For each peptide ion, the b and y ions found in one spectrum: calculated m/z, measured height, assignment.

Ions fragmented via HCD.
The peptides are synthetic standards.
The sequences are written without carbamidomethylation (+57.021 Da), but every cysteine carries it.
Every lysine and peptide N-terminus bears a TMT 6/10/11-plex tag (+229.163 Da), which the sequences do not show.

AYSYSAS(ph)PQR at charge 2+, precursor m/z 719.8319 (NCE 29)
175.119 28 y1
301.207 16 b1
303.178 2 y2
400.230 100 y3
464.271 9 b2
551.303 7 b3
638.266 2 y5
714.366 10 b4
801.398 10 b5
872.435 6 b6
1138.456 2 y9
1264.545 4 b9

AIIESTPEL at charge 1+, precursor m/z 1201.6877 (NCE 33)
261.145 1 y2
301.207 54 b1
358.197 19 y3
414.291 100 b2
459.245 4 y4
527.375 71 b3
656.418 100 b4
743.450 87 b5
788.404 1 y7
844.498 77 b6
1070.593 10 b8

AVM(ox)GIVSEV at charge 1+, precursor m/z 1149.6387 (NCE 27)
301.207 19 b1
400.276 45 b2
547.311 30 b3
604.333 16 b4
717.417 91 b5
750.370 5 y7
816.485 100 b6
903.517 32 b7
1032.560 58 b8

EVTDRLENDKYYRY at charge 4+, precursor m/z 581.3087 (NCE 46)
182.081 8 y1
338.182 20 y2
359.213 100 b1
415.732 24 b5(2+)
458.281 61 b2
501.246 21 y3
511.287 19 y5(2+)
536.795 15 b7(2+)
550.293 8 y10(3+)
553.642 17 b10(3+)
559.329 24 b3
568.801 3 y6(2+)
593.817 15 b8(2+)
607.996 4 b11(3+)
625.822 10 y7(2+)
651.330 66 b9(2+)
655.341 4 y13(3+)
662.351 9 b12(3+)
664.309 11 y4
674.356 55 b4
690.343 9 y8(2+)
714.385 3 b13(3+)
746.885 6 y9(2+)

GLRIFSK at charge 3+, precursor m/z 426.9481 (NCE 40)
278.692 39 b3(2+)
287.192 36 b1
335.234 3 b4(2+)
376.276 42 y1
400.276 43 b2
408.768 4 b5(2+)
440.284 3 y5(2+)
452.284 8 b6(2+)
463.308 100 y2
496.826 3 y6(2+)
556.377 3 b3
610.376 64 y3
723.460 19 y4
903.561 4 b6

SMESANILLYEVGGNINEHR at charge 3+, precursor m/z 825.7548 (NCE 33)
175.119 13 y1
312.178 16 y2
420.210 2 y7(2+)
441.220 5 y3
448.243 3 b2
448.720 8 y8(2+)
498.254 9 y9(2+)
555.263 10 y4
577.285 8 b3
644.307 6 y11(2+)
664.317 8 b4
668.347 6 y5
735.354 17 b5
782.390 7 y6
839.412 21 y7
849.397 100 b6
896.433 86 y8
962.481 56 b7
995.502 43 y9
1075.566 38 b8
1124.544 28 y10
1188.650 17 b9
1287.608 29 y11
1400.692 13 y12
1513.776 3 y13

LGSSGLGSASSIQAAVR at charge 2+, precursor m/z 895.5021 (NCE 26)
175.119 89 y1
343.254 100 b1
345.224 7 y3
400.276 30 b2
416.262 12 y4
487.308 30 b3
544.320 15 y5
574.340 42 b4
631.361 25 b5
657.404 10 y6
724.379 10 y16(2+)
744.445 56 b6
801.467 32 b7
888.499 41 b8
902.505 22 y9
959.536 12 b9
989.537 25 y10
1046.568 81 b10
1133.600 19 b11
1159.643 15 y12
1216.664 34 y13
1246.684 25 b12
1303.696 32 y14
1374.743 21 b13
1390.729 26 y15
1445.780 22 b14
1447.750 81 y16
1516.817 14 b15
1615.885 48 b16

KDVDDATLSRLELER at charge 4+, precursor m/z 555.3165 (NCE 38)
175.119 88 y1
294.218 19 b1(2+)
351.731 81 b2(2+)
401.265 12 b3(2+)
417.246 19 y3
451.756 4 y7(2+)
458.779 35 b4(2+)
508.298 8 y8(2+)
516.292 100 b5(2+)
520.631 15 b10(3+)
546.288 19 y4
551.811 42 b6(2+)
587.428 8 b1
594.341 65 y10(2+)
601.340 31 b12(3+)
602.335 46 b7(2+)
639.035 12 b13(3+)
651.854 31 y11(2+)
658.877 8 b8(2+)
659.372 35 y5
682.049 35 b14(3+)
702.393 8 b9(2+)
709.368 8 y12(2+)
758.902 27 y13(2+)
816.415 8 y14(2+)

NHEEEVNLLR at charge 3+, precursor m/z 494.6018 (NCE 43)
175.119 45 y1
241.140 36 b2(2+)
288.203 12 y2
305.661 32 b3(2+)
344.213 100 b1
370.182 19 b4(2+)
401.287 11 y3
434.704 11 b5(2+)
481.272 59 b2
515.330 21 y4
610.315 8 b3
614.398 13 y5
739.357 4 b4
743.441 8 y6
868.400 2 b5
872.484 5 y7
1001.526 1 y8

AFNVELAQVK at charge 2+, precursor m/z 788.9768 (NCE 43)
301.207 83 b1
376.276 83 y1
448.276 49 b2
475.344 40 y2
562.319 100 b3
603.403 30 y3
661.387 47 b4
674.440 28 y4
787.524 22 y5
790.430 97 b5
903.514 39 b6
916.567 11 y6
974.551 26 b7
1015.635 5 y7
1102.609 14 b8
1129.678 7 y8
1201.678 3 b9

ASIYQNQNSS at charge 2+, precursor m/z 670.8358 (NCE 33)
193.082 8 y2
301.207 9 b1
307.125 5 y3
388.239 23 b2
435.183 2 y4
501.323 100 b3
664.387 83 b4
792.445 68 b5
906.488 32 b6
1034.547 18 b7
1148.590 2 b8

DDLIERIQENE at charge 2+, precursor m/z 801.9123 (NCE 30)
262.103 10 y2
345.197 47 b1
391.146 4 y3
460.224 100 b2
486.272 27 b6(2+)
519.205 6 y4
542.814 9 b7(2+)
573.308 21 b3
606.843 18 b8(2+)
671.364 66 b9(2+)
686.392 37 b4
728.386 62 b10(2+)
788.390 27 y6
815.435 25 b5
917.432 12 y7
971.536 7 b6
1030.516 14 y8
1084.620 4 b7
1143.600 55 y9
1258.627 29 y10

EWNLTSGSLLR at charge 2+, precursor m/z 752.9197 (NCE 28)
175.119 87 y1
288.203 7 y2
359.213 100 b1
401.287 6 y3
545.292 27 b2
632.373 17 y6
659.335 30 b3
733.420 39 y7
772.419 38 b4
846.504 18 y8
873.467 26 b5
960.547 45 y9
1017.520 10 b7
1104.552 31 b8
1146.627 66 y10
1217.636 27 b9
1330.720 44 b10